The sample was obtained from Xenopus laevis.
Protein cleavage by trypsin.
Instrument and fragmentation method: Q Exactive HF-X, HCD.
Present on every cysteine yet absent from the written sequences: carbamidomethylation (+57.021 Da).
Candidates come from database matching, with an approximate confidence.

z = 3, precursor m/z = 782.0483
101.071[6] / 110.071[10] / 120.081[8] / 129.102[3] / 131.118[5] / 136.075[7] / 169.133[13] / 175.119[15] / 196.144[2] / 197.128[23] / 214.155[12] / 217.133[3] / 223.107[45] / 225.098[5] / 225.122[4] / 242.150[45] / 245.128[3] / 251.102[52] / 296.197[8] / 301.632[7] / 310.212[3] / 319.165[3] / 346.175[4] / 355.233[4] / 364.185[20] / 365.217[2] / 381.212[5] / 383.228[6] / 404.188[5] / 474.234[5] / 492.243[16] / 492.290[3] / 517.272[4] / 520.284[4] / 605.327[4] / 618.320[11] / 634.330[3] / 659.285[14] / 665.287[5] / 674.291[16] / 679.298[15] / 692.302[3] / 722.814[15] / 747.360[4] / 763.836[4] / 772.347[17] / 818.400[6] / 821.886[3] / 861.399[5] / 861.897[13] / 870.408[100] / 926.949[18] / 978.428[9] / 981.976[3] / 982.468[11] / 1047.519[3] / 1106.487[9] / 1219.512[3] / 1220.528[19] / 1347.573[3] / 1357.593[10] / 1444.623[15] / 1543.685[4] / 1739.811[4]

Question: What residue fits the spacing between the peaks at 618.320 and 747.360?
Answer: Here the gap is 129.040, a match for glutamate (E) with its residue mass of 129.043.

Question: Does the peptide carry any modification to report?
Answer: No, there is none to report.

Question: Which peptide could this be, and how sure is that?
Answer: SYIQIPVVSHNQCAETLNDR
Assignment confidence: 99%

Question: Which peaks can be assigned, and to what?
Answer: 101.071 = Q immonium; 110.071 = H immonium; 136.075 = Y immonium; 169.133 = int PV-28; 175.119 = y1; 197.128 = int PV; 214.155 = int IQ-28; 223.107 = a2; 225.098 = int SH; 242.150 = int IQ; 251.102 = b2; 296.197 = int PVV; 310.212 = int IPV; 346.175 = b3-18; 355.233 = int IQI; 364.185 = b3; 383.228 = int PVVS; 404.188 = y3; 474.234 = b4-18; 492.243 = b4; 517.272 = y4; 520.284 = int PVVSH; 605.327 = b5; 618.320 = y5; 634.330 = int PVVSHN; 679.298 = y11^2; 722.814 = y12^2; 747.360 = y6; 763.836 = y13-17^2; 772.347 = y13^2; 818.400 = y7; 821.886 = y14^2; 861.399 = y15-18^2; 861.897 = y15-17^2; 870.408 = y15^2; 926.949 = y16^2; 978.428 = y8; 981.976 = y17-18^2; 982.468 = y17-17^2; 1047.519 = y18^2; 1106.487 = y9; 1220.528 = y10; 1357.593 = y11; 1444.623 = y12; 1543.685 = y13; 1739.811 = y15

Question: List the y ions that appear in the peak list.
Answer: y1, y3, y4, y5, y6, y7, y8, y9, y10, y11, y12, y13, y14, y15, y16 and y18.

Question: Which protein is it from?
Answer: Vitamin K-dependent protein C (proc.S, Q7SY86), residues 340 to 359 (not unique: other genes encoding it, 1).

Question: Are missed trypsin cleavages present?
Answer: No missed cleavages.